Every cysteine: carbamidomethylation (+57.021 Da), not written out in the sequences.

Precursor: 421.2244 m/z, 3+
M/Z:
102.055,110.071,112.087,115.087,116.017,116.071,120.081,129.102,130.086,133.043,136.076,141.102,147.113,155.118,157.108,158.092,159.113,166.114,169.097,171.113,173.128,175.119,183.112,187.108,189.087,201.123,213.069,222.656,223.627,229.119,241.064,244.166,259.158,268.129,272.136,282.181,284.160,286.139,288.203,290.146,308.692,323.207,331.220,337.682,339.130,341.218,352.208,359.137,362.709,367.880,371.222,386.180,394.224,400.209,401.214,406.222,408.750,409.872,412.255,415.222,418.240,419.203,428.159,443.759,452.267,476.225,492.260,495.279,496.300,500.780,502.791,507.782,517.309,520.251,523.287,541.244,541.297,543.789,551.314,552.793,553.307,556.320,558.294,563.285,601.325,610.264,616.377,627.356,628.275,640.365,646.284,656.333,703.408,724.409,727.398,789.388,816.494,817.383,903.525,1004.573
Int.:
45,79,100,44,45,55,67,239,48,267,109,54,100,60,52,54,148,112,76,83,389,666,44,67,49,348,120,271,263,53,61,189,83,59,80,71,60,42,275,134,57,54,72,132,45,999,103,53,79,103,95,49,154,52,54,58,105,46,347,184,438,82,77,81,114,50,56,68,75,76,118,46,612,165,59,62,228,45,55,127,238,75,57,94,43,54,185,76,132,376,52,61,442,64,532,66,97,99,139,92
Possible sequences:
- CPTSLSVVKDR (confidence 99%)
PTMs: only the fixed ones | Formula: C52H92N16O18S | Theoretical neutral mass: 1260.6496 Da | Cleavages seen: 10 of 10 | Species: Homo sapiens
Peak annotations: {"Imm-R-NH3": 112.087, "a1": 133.043, "y1-H2O": 157.108, "y1-NH3": 158.092, "y1": 175.119, "y4^2": 259.158, "int(PTS-H2O)": 268.129, "y2-H2O": 272.136, "int(PTS)": 286.139, "y2": 290.146, "y5^2": 308.692, "y6^2": 352.208, "b3": 359.137, "y10^3": 367.880, "y3-NH3": 401.214, "y7^2": 408.750, "p-H2O^3": 415.222, "y3": 418.240, "b4-H2O": 428.159, "y8^2": 452.267, "y9^2": 502.791, "y4": 517.309, "b5-H2O": 541.244, "y10^2": 551.314, "y5": 616.377, "b6-H2O": 628.275, "b6": 646.284, "y6": 703.408, "y7": 816.494, "y8": 903.525, "y9": 1004.573}

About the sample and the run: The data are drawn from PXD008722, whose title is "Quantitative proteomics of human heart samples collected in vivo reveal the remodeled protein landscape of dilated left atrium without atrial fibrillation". Organism of origin: Homo sapiens. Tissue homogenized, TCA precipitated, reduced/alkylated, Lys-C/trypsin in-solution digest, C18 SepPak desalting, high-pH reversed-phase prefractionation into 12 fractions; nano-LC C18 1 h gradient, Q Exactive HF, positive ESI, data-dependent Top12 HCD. Sample details: material: right atrium biopsy; clinical group: mitral valve regurgitation; fraction: 7. Protease: trypsin. Fragmentation mode: HCD.